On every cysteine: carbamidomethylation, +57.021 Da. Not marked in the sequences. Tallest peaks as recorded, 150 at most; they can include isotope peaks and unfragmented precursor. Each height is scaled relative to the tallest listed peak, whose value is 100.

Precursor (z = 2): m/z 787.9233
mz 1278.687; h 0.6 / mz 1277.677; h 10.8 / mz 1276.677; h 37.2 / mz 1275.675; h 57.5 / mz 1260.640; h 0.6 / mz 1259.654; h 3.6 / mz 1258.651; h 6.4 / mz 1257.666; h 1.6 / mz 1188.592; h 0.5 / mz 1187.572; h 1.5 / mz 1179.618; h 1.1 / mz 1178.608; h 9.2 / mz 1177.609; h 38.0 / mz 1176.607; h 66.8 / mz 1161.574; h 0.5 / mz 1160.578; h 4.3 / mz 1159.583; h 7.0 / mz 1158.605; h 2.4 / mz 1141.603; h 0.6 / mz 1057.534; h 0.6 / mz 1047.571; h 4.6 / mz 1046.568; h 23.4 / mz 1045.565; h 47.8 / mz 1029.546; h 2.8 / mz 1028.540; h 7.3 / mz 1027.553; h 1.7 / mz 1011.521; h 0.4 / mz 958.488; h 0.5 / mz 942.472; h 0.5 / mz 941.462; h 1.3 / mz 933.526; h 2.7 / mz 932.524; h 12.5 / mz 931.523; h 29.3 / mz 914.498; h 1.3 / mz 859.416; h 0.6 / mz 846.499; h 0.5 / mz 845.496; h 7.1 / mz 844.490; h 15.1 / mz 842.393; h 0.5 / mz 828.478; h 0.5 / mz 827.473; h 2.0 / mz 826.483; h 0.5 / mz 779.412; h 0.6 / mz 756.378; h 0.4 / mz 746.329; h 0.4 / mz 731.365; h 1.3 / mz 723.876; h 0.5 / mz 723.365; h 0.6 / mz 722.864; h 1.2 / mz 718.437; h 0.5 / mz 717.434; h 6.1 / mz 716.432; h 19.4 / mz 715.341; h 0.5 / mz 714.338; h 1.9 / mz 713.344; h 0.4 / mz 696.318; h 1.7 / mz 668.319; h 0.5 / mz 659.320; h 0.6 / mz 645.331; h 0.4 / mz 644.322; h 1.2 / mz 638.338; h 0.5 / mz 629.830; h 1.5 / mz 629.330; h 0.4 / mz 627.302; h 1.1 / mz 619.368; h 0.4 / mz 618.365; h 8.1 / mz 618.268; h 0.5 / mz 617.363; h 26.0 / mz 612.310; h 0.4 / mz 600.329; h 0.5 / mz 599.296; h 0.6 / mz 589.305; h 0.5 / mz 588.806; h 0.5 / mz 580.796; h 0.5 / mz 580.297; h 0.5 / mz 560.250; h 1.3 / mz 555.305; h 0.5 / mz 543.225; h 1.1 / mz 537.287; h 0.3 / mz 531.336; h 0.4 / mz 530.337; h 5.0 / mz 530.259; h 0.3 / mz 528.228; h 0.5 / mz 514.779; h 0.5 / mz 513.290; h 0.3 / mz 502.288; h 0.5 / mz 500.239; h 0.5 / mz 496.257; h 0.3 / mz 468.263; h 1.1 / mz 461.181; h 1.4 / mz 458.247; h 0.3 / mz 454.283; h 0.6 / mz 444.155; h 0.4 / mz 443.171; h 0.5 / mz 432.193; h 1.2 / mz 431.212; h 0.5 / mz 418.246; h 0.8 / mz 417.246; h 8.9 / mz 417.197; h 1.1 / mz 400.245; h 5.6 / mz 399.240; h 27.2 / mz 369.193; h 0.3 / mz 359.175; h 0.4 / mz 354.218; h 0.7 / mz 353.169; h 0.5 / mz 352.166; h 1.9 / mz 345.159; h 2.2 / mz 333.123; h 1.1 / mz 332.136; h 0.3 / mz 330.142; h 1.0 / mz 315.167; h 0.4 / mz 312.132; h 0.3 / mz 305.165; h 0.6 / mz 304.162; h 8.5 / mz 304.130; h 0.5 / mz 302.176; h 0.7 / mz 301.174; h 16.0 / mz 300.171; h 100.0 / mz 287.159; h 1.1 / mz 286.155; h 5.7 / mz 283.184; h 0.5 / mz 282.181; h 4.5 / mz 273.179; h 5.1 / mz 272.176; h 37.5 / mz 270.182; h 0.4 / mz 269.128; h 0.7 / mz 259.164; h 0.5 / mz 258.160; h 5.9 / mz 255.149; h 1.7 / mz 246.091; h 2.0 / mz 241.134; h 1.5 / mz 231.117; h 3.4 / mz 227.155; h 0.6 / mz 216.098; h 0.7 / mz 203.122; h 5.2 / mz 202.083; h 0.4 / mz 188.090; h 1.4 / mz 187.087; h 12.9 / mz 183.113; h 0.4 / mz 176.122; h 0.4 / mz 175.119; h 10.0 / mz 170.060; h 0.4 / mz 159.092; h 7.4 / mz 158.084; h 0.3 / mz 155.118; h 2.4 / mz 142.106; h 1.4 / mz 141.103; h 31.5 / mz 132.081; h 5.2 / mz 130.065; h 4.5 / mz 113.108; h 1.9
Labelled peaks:
175.119 y1
304.162 y2
417.246 y3
617.363 y5
716.432 y6
844.490 y7
931.523 y8
1045.565 y9
1176.607 y10
588.806 y10^2
1275.675 y11
638.338 y11^2
300.171 b2
399.240 b3
644.322 b5
859.416 b7
958.488 b8
1158.605 b10
826.483 y7-H2O
914.498 y8-NH3
1027.553 y9-H2O
1028.540 y9-NH3
1159.583 y10-NH3
580.297 y10-NH3^2
1257.666 y11-H2O
1258.651 y11-NH3
629.330 y11-H2O^2
629.830 y11-NH3^2
722.864 y12-NH3^2
627.302 b5-NH3
713.344 b6-H2O
842.393 b7-NH3
941.462 b8-NH3
272.176 a2
779.412 precursor-NH3^2
202.083 NS internal
203.122 VM-CO internal
216.098 SQ internal
231.117 VM internal
246.091 MN internal
258.160 WV-CO internal
286.155 WV internal
312.132 NSQ-H2O internal
315.167 SQV internal
330.142 NSQ internal
333.123 MNS internal
345.159 VMN internal
417.197 WVM internal
432.193 VMNS internal
461.181 MNSQ internal
159.092 immonium W
176.122 y1 iso1
259.164 WV-CO internal iso1
273.179 a2 iso1
287.159 WV internal iso1
301.174 b2 iso1
302.176 b2 iso2
305.165 y2 iso1
400.245 b3 iso1
418.246 y3 iso1
580.796 y10-NH3^2 iso1
589.305 y10^2 iso1
618.365 y5 iso1
619.368 y5 iso2
645.331 b5 iso1
717.434 y6 iso1
718.437 y6 iso2
723.365 y12-NH3^2 iso1
845.496 y7 iso1
846.499 y7 iso2
932.524 y8 iso1
933.526 y8 iso2
942.472 b8-NH3 iso1
1029.546 y9-NH3 iso1
1046.568 y9 iso1
1047.571 y9 iso2
1160.578 y10-NH3 iso1
1161.574 y10-NH3 iso2
1177.609 y10 iso1
1178.608 y10 iso2
1179.618 y10 iso3
1259.654 y11-NH3 iso1
1276.677 y11 iso1
1277.677 y11 iso2
1278.687 y11 iso3
Best hit: LWVMNSQVSLIER (very strong)
Elemental formula: C70H115N19O20S; Precursor error: +2.2 ppm; Explained intensity: 87%; Taxon: Homo sapiens; Observed mass: 1573.832 Da; Order not shown by the fragments: L1-W2, S9-L10

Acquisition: Sample organism: Homo sapiens. Proteolysis: trypsin. Fragmentation by HCD.